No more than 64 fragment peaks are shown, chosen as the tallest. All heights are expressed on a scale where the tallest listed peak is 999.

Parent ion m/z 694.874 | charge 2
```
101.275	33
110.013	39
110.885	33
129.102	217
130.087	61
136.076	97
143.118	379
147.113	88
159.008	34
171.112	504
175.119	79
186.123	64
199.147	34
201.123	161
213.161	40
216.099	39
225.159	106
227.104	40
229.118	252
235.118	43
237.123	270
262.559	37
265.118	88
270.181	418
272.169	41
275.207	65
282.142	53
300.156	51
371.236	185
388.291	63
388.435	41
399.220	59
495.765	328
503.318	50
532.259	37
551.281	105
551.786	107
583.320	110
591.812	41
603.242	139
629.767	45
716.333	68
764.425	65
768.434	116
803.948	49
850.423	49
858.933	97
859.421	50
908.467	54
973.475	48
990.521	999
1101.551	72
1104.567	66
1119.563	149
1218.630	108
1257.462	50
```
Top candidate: GIVEPENFDIKK [very strong, 99%]
Molecular formula: C63H101N15O20
Theoretical neutral mass: 1387.7347 Da
Share of listed intensity explained: 67%
Bonds covered: 8 of 11
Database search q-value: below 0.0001
Taxon: Bacillus atrophaeus
Ion assignments:
* 147.113 = y1
* 275.207 = y2
* 388.291 = y3
* 503.318 = y4
* 764.425 = y6
* 990.521 = y8
* 495.765 = y8++
* 1119.563 = y9
* 1218.630 = y10
* 171.112 = b2
* 270.181 = b3
* 399.220 = b4
* 129.102 = y1-H2O
* 130.087 = y1-NH3
* 1101.551 = y9-H2O
* 551.281 = y9-H2O++
* 143.118 = a2
* 201.123 = int VE-CO
* 213.161 = int IV
* 227.104 = int EP
* 229.118 = int VE
* 603.242 = int PENFD
* 551.786 = y9-H2O++ M+1

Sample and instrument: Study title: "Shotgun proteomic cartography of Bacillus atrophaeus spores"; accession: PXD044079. The sample derives from Bacillus atrophaeus ATCC 9372. Sample conditions: strain: ATCC 9372; material: spores; extract: SDS-PAGE single band, trypsin digest. Proteolysis was carried out with trypsin. Acquired on Q Exactive HF.